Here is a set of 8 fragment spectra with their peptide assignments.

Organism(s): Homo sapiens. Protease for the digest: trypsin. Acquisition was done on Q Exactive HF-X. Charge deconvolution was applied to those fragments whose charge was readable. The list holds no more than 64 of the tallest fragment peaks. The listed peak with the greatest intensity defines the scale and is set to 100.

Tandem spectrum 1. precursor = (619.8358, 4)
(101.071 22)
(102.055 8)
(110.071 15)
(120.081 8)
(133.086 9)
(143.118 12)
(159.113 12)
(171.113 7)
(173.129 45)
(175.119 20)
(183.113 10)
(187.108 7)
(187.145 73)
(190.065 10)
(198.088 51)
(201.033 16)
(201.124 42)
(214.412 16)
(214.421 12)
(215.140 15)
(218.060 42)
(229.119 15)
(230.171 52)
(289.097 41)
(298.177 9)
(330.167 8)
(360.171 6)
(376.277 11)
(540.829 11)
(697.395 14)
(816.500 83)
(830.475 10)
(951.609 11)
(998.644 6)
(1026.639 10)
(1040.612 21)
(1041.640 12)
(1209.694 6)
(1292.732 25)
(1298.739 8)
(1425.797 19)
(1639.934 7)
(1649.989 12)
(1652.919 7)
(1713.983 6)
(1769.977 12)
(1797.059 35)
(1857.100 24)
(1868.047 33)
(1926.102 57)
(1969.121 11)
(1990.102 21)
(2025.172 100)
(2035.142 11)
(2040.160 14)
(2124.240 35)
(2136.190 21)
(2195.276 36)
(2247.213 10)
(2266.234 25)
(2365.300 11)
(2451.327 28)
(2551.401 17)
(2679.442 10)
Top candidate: GC(cam)AVVEFK(tmt)M(ox)EESMK(tmt)K(tmt)
ID confidence: 0.90
Other contenders: n/a
Interpreted peaks: 376.28 is y1; 951.61 is y4; 540.83 is y5++; 1209.69 is y6; 1713.98 is y8; 1990.10 is y10; 218.06 is b2; 289.10 is b3; 1292.73 is y7-CH4SO; 1649.99 is y8-CH4SO; 1797.06 is y9-CH4SO; 1926.10 is y10-CH4SO; 2025.17 is y11-CH4SO; 2124.24 is y12-CH4SO; 2195.28 is y13-CH4SO; 190.07 is a2; 102.06 is E immonium; 120.08 is F immonium; 230.17 is intact tag

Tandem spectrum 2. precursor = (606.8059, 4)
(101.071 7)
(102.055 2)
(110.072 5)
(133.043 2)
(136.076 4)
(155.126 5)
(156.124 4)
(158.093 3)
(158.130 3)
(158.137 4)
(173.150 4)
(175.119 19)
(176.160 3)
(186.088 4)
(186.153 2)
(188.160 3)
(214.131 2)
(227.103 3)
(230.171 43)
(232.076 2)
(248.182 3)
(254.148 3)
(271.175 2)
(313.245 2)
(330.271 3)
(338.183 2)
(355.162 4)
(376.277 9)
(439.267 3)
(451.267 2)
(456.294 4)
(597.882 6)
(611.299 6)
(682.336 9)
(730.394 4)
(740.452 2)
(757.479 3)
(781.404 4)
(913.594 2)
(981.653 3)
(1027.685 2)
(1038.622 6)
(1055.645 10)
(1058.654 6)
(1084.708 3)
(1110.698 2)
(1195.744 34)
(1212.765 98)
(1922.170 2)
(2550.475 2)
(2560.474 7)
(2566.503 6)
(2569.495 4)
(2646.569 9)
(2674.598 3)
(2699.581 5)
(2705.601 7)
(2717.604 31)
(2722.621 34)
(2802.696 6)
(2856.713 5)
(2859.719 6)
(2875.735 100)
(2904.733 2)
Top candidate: EDK(tmt)QPEQATTSAQVAC(cam)LYR
ID confidence: 0.90
Other contenders: n/a
Interpreted peaks: 175.12 is y1; 338.18 is y2; 451.27 is y3; 611.30 is y4; 682.34 is y5; 781.40 is y6; 730.39 is b4; 158.09 is y1-NH3; 102.06 is a1; 101.07 is Q immonium; 133.04 is C(cam) immonium; 136.08 is Y immonium; 230.17 is intact tag

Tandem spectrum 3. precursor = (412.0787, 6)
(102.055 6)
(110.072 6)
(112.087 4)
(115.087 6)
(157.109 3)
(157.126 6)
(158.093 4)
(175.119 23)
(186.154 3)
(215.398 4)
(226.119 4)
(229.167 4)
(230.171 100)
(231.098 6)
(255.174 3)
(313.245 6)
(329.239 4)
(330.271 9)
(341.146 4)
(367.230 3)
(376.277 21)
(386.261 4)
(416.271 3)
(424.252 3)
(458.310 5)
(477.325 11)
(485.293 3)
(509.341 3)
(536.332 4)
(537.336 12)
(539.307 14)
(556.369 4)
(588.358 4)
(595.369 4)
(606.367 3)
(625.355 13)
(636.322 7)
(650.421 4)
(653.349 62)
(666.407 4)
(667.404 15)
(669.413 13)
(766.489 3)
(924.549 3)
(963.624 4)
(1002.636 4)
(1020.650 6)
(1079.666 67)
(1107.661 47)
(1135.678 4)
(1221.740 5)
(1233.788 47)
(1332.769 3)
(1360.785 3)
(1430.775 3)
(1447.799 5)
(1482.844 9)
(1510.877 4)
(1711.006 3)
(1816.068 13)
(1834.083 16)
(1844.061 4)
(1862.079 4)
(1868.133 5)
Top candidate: RRPENPK(tmt)PQDGK(tmt)ETK(tmt)
ID confidence: 0.99
Other contenders: n/a
Interpreted peaks: 376.28 is y1; 477.33 is y2; 606.37 is y3; 963.62 is y4; 1020.65 is y5; 1135.68 is y6; 1360.79 is y8; 157.11 is b2++; 539.31 is b4; 653.35 is b5; 1107.66 is b7; 1332.77 is b9; 1447.80 is b10; 1862.08 is b12; 588.36 is y3-H2O; 1002.64 is y5-H2O; 636.32 is b5-NH3; 1430.78 is b10-NH3; 1844.06 is b12-H2O; 625.36 is a5; 1079.67 is a7; 1834.08 is a12; 341.15 is int. PEN; 102.06 is E immonium; 112.09 is R-NH3 immonium; 230.17 is intact tag

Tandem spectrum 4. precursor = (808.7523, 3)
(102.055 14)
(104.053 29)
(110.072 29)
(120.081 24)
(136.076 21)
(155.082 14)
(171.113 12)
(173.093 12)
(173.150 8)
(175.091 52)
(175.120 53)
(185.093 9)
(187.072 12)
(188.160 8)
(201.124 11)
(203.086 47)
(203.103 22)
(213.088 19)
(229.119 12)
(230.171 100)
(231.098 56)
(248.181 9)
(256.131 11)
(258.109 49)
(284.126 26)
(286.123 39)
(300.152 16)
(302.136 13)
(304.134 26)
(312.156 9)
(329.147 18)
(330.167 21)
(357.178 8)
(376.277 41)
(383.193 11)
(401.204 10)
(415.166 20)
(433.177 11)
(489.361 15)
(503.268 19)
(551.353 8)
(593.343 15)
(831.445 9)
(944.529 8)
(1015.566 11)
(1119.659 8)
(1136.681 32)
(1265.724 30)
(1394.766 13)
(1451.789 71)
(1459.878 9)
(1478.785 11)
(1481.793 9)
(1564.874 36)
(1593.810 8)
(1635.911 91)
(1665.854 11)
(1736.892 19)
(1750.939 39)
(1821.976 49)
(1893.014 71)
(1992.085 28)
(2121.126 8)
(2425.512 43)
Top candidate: MATEVAADALGEEWK(tmt)GYVVR
ID confidence: 0.99
Other contenders: n/a
Interpreted peaks: 175.12 is y1; 593.34 is y5; 1136.68 is y7; 1265.72 is y8; 1394.77 is y9; 1451.79 is y10; 1564.87 is y11; 1635.91 is y12; 1750.94 is y13; 1821.98 is y14; 1893.01 is y15; 1992.09 is y16; 2121.13 is y17; 203.09 is b2; 304.13 is b3; 433.18 is b4; 1119.66 is y7-NH3; 286.12 is b3-H2O; 415.17 is b4-H2O; 175.09 is a2; 155.08 is int. AT-H2O; 171.11 is int. VA; 173.09 is int. AT; 187.07 is int. AD; 201.12 is int. EV-CO; 203.10 is int. TE-CO; 213.09 is int. TE-H2O; 229.12 is int. EV; 231.10 is int. TE; 258.11 is int. AAD; 284.13 is int. ATE-H2O; 302.14 is int. ATE; 312.16 is int. TEV-H2O; 329.15 is int. AADA; 330.17 is int. TEV; 357.18 is int. VAAD; 401.20 is int. ATEV; 102.06 is E immonium; 104.05 is M immonium; 136.08 is Y immonium; 230.17 is intact tag

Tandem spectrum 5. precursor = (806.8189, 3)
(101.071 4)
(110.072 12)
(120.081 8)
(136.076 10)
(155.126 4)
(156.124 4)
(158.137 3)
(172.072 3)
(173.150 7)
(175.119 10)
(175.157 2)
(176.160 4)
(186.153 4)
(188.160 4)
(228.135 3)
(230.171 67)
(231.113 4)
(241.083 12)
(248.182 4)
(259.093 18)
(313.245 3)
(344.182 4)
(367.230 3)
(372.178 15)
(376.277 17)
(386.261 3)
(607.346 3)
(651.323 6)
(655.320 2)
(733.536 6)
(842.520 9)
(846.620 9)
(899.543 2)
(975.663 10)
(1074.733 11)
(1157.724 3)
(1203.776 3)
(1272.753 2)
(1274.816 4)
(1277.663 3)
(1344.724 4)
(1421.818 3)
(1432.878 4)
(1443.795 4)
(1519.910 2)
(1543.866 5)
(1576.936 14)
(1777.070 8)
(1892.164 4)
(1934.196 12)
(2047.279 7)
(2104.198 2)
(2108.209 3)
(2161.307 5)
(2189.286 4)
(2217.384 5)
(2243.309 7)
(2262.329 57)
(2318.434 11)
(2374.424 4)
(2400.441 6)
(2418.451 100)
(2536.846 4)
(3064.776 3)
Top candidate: (tmt)-TGLIK(succ)GSGTAEVELK(tmt)K(tmt)
ID confidence: 0.85
Other contenders: something else (0.15)
Interpreted peaks: 376.28 is y1; 733.54 is y2; 846.62 is y3; 975.66 is y4; 1074.73 is y5; 1203.78 is y6; 1274.82 is y7; 1432.88 is y9; 1519.91 is y10; 1576.94 is y11; 842.52 is b5; 899.54 is b6; 1344.72 is b11; 1443.80 is b12; 2418.45 is precursor; 230.17 is intact tag

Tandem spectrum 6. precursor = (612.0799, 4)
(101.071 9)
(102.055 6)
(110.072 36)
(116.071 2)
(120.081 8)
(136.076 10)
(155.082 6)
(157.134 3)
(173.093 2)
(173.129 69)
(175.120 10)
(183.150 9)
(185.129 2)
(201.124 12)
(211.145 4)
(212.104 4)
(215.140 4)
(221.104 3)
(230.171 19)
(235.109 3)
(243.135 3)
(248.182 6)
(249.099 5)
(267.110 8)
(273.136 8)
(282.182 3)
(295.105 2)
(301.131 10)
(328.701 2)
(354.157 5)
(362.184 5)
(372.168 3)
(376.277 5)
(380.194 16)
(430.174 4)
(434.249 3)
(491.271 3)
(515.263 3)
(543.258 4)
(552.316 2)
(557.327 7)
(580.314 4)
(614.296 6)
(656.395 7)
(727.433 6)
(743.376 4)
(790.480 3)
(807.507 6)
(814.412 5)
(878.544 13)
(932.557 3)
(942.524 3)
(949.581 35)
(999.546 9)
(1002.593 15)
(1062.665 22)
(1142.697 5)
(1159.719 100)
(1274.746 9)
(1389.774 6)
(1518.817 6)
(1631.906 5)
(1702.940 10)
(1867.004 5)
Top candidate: TVLEHYALEDDPLAAFK(tmt)QR
ID confidence: 0.99
Other contenders: n/a
Interpreted peaks: 175.12 is y1; 807.51 is y4; 878.54 is y5; 949.58 is y6; 1062.67 is y7; 1159.72 is y8; 1274.75 is y9; 1389.77 is y10; 1518.82 is y11; 1631.91 is y12; 1702.94 is y13; 201.12 is b2; 580.31 is b5; 743.38 is b6; 814.41 is b7; 790.48 is y4-NH3; 932.56 is y6-NH3; 1142.70 is y8-NH3; 173.13 is a2; 552.32 is a5; 157.13 is int. AL-CO; 183.15 is int. PL-CO; 185.13 is int. AL; 211.15 is int. PL; 215.14 is int. LE-CO; 235.11 is int. YA; 243.14 is int. LE; 249.10 is int. EH-H2O; 267.11 is int. EH; 273.14 is int. HY-CO; 282.18 is int. PLA; 301.13 is int. HY; 362.18 is int. LEH-H2O; 372.17 is int. HYA; 380.19 is int. LEH; 430.17 is int. EHY; 543.26 is int. LEHY; 101.07 is Q immonium; 102.06 is E immonium; 110.07 is H immonium; 120.08 is F immonium; 136.08 is Y immonium; 230.17 is intact tag

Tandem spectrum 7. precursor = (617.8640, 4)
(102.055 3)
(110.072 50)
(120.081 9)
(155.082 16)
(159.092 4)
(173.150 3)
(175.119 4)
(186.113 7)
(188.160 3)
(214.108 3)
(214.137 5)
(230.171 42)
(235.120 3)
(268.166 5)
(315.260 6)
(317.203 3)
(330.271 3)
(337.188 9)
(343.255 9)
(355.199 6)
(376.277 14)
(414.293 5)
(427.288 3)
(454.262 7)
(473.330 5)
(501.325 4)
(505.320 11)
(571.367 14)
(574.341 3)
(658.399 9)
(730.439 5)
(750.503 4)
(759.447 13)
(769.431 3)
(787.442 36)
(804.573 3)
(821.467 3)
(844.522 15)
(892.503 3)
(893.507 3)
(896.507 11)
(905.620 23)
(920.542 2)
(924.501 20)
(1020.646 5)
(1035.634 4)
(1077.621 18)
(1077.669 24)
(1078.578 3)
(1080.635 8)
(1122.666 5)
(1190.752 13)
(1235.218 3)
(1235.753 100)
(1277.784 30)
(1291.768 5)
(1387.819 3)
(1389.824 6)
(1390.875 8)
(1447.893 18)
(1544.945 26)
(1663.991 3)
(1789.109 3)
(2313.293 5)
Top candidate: (tmt)-IK(succ)SEHPGLSIGDTAK(tmt)K(tmt)
ID confidence: 0.90
Other contenders: n/a
Interpreted peaks: 376.28 is y1; 804.57 is y3; 905.62 is y4; 1020.65 is y5; 1077.67 is y6; 1190.75 is y7; 1277.78 is y8; 1390.88 is y9; 1447.89 is y10; 1544.95 is y11; 343.26 is b1; 571.37 is b2; 658.40 is b3; 787.44 is b4; 924.50 is b5; 1078.58 is b7; 1663.99 is y12-H2O; 769.43 is b4-H2O; 315.26 is a1; 759.45 is a4; 896.51 is a5; 155.08 is int. PG; 235.12 is int. HP; 268.17 is int. PGL; 355.20 is int. PGLS; 102.06 is E immonium; 110.07 is H immonium; 230.17 is intact tag

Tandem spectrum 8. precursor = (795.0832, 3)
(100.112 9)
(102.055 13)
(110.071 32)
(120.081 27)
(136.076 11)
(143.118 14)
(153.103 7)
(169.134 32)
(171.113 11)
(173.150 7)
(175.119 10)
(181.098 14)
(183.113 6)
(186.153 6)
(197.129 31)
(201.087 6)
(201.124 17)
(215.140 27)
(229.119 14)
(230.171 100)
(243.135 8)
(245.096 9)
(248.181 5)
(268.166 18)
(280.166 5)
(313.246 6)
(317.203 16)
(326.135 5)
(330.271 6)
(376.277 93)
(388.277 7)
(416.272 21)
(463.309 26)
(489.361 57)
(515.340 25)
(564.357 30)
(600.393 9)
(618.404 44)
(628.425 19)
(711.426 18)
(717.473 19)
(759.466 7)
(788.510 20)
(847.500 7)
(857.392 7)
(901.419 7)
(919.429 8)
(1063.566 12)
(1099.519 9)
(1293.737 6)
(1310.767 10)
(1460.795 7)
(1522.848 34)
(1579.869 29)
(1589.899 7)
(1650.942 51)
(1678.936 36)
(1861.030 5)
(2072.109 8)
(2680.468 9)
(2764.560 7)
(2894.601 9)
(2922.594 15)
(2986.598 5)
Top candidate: EIFDSRGNPTVEVDLFTSK(tmt)
ID confidence: 0.90
Other contenders: n/a
Interpreted peaks: 376.28 is y1; 463.31 is y2; 564.36 is y3; 711.43 is y4; 243.14 is b2; 919.43 is b8; 901.42 is b8-H2O; 1099.52 is b10-H2O; 102.06 is a1; 215.14 is a2; 120.08 is F immonium; 230.17 is intact tag